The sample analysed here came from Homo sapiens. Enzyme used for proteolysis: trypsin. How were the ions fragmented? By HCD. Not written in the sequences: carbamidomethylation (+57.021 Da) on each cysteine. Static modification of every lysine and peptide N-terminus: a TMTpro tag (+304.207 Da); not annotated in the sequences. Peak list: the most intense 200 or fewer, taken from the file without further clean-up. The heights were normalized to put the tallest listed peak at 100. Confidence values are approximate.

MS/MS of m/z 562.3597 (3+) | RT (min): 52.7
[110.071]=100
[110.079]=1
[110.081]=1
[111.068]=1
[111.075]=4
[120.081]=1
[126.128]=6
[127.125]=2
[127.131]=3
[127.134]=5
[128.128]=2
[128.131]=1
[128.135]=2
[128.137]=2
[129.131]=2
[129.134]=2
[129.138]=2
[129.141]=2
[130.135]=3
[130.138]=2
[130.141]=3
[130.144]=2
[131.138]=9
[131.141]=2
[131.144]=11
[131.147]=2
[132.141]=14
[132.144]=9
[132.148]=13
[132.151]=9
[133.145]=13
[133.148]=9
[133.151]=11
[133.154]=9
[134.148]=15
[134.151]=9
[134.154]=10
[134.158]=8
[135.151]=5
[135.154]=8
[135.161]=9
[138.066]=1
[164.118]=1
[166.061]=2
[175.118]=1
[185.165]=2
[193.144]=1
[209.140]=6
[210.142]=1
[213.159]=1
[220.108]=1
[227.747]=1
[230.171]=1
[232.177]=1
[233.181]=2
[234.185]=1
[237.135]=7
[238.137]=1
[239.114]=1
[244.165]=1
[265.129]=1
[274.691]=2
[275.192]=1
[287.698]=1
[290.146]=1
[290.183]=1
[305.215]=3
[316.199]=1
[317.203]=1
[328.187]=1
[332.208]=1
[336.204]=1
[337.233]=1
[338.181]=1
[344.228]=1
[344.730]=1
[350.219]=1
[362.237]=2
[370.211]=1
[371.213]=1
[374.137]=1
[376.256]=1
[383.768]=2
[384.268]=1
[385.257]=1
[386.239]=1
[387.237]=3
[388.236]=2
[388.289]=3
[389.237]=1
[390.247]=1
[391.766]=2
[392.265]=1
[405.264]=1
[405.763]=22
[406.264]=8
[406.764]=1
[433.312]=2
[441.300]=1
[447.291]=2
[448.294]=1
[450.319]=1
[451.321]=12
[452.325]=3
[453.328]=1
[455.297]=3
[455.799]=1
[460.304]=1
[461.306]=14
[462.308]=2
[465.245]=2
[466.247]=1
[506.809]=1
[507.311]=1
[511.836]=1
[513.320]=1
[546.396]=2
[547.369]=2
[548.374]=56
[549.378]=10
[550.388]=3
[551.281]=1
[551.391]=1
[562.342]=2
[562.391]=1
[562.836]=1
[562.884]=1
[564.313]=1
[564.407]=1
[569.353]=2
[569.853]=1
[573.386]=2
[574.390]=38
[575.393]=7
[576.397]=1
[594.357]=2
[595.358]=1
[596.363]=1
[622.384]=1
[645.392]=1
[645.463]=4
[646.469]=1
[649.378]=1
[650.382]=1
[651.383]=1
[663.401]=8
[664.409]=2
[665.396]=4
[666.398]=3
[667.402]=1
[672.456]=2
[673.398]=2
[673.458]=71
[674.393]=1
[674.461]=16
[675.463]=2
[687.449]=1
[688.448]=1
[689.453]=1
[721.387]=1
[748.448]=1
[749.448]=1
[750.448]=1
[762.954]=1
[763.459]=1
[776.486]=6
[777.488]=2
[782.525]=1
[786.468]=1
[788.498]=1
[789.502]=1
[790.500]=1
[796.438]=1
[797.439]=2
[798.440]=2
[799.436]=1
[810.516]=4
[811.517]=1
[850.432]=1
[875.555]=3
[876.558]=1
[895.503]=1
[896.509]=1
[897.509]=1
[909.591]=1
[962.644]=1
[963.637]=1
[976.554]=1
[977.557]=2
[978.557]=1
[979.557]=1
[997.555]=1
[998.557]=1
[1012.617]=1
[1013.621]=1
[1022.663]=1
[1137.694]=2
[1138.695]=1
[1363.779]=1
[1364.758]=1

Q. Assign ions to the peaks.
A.
  110.071 Imm-H
  126.128 reporter
  127.125 reporter
  127.131 reporter
  127.134 reporter
  128.128 reporter
  128.131 reporter
  128.135 reporter
  128.137 reporter
  129.131 reporter
  129.134 reporter
  129.138 reporter
  129.141 reporter
  130.135 reporter
  130.138 reporter
  130.141 reporter
  130.144 reporter
  131.138 reporter
  131.141 reporter
  131.144 reporter
  131.147 reporter
  132.141 reporter
  132.144 reporter
  132.148 reporter
  132.151 reporter
  133.145 reporter
  133.148 reporter
  133.151 reporter
  133.154 reporter
  134.148 reporter
  134.151 reporter
  134.154 reporter
  134.158 reporter
  135.151 reporter
  135.154 reporter
  135.161 reporter
  185.165 int VI-CO
  209.140 int VH-CO
  210.142 int VH-CO+i
  213.159 int VI
  237.135 int VH
  238.137 int VH+i
  274.691 y2²⁺
  275.192 y2²⁺+i
  305.215 intact tag
  328.187 int VID
  332.208 y3²⁺
  336.204 int VHV
  350.219 int IVH
  362.237 b1
  405.763 b5²⁺
  406.264 b5²⁺+i
  406.764 b5²⁺+2i
  433.312 a2
  451.321 y1
  452.325 y1+i
  453.328 y1+2i
  455.297 b6²⁺
  455.799 b6²⁺+i
  461.306 b2
  462.308 b2+i
  465.245 int HVID
  466.247 int HVID+i
  506.809 y6²⁺
  507.311 y6²⁺+i
  511.836 b7²⁺
  546.396 a3
  548.374 y2
  549.378 y2+i
  569.353 b8²⁺
  569.853 b8²⁺+i
  574.390 b3
  575.393 b3+i
  576.397 b3+2i
  645.392 y3-H2O
  645.463 a4
  646.469 a4+i
  663.401 y3
  664.409 y3+i
  673.458 b4
  674.461 b4+i
  675.463 b4+2i
  776.486 y4
  777.488 y4+i
  782.525 a5
  810.516 b5
  811.517 b5+i
  875.555 y5
  876.558 y5+i
  909.591 b6
  1012.617 y6
  1013.621 y6+i
  1022.663 b7
  1137.694 b8
  1138.695 b8+i

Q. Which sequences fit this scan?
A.
1. GVIVHVIDPK (firm, 99%)
Apparently also in the isolation window: AAFAMVTHVK (3+), giving b2 447.291, y2 550.388, b3 594.357, b4 665.396, y3 687.449, y4 788.498, b5 796.438, b6 895.503